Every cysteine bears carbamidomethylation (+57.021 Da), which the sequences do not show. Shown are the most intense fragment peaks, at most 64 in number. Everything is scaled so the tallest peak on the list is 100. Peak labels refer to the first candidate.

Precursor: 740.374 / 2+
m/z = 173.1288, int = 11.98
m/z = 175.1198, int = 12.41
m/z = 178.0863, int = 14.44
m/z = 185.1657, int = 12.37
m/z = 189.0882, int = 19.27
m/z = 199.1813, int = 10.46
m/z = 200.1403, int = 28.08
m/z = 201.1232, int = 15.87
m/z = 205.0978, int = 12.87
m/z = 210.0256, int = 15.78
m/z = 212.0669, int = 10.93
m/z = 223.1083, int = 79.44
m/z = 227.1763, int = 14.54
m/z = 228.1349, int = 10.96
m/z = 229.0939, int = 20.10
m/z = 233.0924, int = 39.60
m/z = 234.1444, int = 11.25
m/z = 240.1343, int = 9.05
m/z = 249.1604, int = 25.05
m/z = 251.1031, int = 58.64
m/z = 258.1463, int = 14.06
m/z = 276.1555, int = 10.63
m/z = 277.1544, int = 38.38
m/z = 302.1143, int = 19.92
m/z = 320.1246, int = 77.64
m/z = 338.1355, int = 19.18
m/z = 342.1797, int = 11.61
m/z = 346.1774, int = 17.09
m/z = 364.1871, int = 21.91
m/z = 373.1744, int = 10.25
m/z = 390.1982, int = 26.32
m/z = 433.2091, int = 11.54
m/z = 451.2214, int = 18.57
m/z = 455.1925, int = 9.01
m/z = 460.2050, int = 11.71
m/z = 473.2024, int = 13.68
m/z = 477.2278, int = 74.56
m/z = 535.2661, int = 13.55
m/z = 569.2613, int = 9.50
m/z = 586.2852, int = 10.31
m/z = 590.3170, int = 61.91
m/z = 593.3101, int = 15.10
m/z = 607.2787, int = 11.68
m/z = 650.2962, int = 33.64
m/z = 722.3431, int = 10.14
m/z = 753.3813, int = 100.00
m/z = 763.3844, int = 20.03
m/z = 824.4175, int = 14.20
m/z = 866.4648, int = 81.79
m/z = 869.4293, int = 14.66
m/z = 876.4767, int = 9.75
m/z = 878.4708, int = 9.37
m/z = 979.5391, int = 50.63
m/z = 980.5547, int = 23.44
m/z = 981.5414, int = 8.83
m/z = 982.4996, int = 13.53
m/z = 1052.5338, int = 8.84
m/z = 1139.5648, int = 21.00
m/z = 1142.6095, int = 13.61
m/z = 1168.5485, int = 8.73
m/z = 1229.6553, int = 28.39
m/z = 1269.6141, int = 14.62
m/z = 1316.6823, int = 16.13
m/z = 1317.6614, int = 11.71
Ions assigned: int LS-CO (173.1288); int LL-CO (199.1813); int LS (201.1232); a2 (223.1083); int LL (227.1763); b2-H2O (233.0924); int YL-CO (249.1604); b2 (251.1031); y2-H2O (258.1463); y2 (276.1555); int YL (277.1544); b3-H2O (320.1246); b3 (338.1355); int SYL-H2O (346.1774); int SYL (364.1871); y3-NH3 (373.1744); y3 (390.1982); int SSYL (451.2214); y4-NH3 (460.2050); y4 (477.2278); y5 (590.3170); y6 (753.3813); y7 (866.4648); y8 (979.5391); y9 (1142.6095); y10 (1229.6553); y11 (1316.6823)
Likeliest peptide: YSSYLLYLSNEK
Certainty: 99%
Alternative assignments: none found
Formula: C69H102N14O22
Calculated monoisotopic mass: 1478.7293 Da
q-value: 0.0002
Observed mass: 1478.733 Da
Residues the ladder does not order: E11-K12

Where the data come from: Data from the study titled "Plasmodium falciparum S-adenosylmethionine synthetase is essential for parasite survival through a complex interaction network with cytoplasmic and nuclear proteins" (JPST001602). Sample details: organism: Plasmodium falciparum; strain: NF54; extract: streptavidin pull-down of biotinylated proteins; method: nanoLC-MS/MS Orbitrap Exploris 480 DDA positive mode. Cleavage enzyme: trypsin. Fragmentation technique: HCD.